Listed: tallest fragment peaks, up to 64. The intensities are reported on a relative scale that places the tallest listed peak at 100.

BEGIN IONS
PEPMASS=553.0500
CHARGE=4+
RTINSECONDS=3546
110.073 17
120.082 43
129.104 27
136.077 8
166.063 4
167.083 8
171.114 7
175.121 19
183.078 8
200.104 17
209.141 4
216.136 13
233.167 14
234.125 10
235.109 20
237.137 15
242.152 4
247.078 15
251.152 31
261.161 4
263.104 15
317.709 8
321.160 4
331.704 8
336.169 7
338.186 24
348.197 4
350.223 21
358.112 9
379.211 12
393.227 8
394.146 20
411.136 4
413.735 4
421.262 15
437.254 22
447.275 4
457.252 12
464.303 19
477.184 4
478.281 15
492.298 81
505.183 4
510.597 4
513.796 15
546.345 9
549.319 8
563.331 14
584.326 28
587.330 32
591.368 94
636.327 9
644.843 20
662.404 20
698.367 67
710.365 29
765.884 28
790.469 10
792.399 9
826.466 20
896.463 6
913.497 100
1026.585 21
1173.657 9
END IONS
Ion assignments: 175.121 (y1 +R); 338.186 (y2 +Y); 437.254 (y3 +V); 584.326 (y4 +F); 698.367 (y5 +N); 826.466 (y6 +K); 413.735 (y6 2+); 913.497 (y7 +S); 457.252 (y7 2+); 1026.585 (y8 +I); 513.796 (y8 2+); 1173.657 (y9 +F); 587.330 (y9 2+); 644.843 (y10 2+ +D); 710.365 (y11 2+ +M); 251.152 (b2 +IH); 350.223 (b3 +V); 421.262 (b4 +A); 492.298 (b5 +A); 591.368 (b6 +V); 662.404 (b7 +A); 331.704 (b7 2+); 790.469 (b8 +Q); 321.160 (y2-NH3); 896.463 (y7-NH3); 636.327 (y10-NH3 2+); 765.884 (y12-NH3 2+); 464.303 (a5); 171.114 (int(VA)); 200.104 (int(AQ)); 209.141 (int(HV-CO)); 216.136 (int(SK)); 233.167 (int(FI-CO)); 235.109 (int(DF-CO)); 237.137 (int(HV)); 242.152 (int(VAA)); 247.078 (int(MD)); 261.161 (int(FI)); 263.104 (int(DF)); 348.197 (int(FIS)); 379.211 (int(HVAA)); 394.146 (int(MDF)); 110.073 (imm(H)); 120.082 (imm(F)); 136.077 (imm(Y))
Top hit: IHVAAVAQMDFISKNFVYR
Assignment confidence: high
Competing matches: none in contention
Elemental formula: C102H157N27O26S
Calculated mass: 2208.1514 Da
Precursor error: +8.8 ppm
Explained intensity: 86%
Protein: tRNA wybutosine-synthesizing protein 5 (TYW5, A2RUC4)
Position in protein: 60-78
Stretches of unproven order: I1-H2

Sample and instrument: In terms of species, the sample is from Homo sapiens. Proteins were proteolysed with trypsin. The fragments were produced by HCD.